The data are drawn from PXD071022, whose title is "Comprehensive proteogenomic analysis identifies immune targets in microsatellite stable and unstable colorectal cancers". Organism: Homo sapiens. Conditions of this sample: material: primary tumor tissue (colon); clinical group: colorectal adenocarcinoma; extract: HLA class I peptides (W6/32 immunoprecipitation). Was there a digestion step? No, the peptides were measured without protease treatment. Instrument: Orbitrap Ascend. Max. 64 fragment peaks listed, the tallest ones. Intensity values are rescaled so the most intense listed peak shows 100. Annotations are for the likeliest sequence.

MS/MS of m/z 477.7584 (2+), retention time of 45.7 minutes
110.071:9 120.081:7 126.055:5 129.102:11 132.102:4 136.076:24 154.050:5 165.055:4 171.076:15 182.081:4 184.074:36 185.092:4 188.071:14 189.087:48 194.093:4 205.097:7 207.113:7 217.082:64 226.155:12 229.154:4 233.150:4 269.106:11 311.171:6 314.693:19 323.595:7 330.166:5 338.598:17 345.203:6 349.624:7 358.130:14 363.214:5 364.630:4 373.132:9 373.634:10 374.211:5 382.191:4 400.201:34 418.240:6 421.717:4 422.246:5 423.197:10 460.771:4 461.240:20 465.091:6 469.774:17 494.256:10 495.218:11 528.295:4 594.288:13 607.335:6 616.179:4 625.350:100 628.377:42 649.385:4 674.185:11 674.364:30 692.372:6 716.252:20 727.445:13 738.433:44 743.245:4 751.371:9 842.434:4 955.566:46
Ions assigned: y1 at 132.102 | y3 at 400.201 | y4 at 528.295 | y5 at 625.350 | y6 at 738.433 | b2 at 217.082 | b3 at 330.166 | b6 at 692.372 | y3-H2O at 382.191 | b6-H2O at 674.364 | a2 at 189.087 | int(PKH) at 363.214 | int(PKHM) at 494.256 | immonium H at 110.071
Match: SEIPKHML
Match probability: 0.99
Also possible: none close
Mods: none
Molecular formula: C42H71N11O12S
Calculated mass: 953.5004 Da
Mass error: +1.9 ppm
Cleavages seen: 6 of 7
Protein match: Translin-associated protein X (TSNAX, Q99598)
Residues: 265-272
Precursor neutral mass: 953.502 Da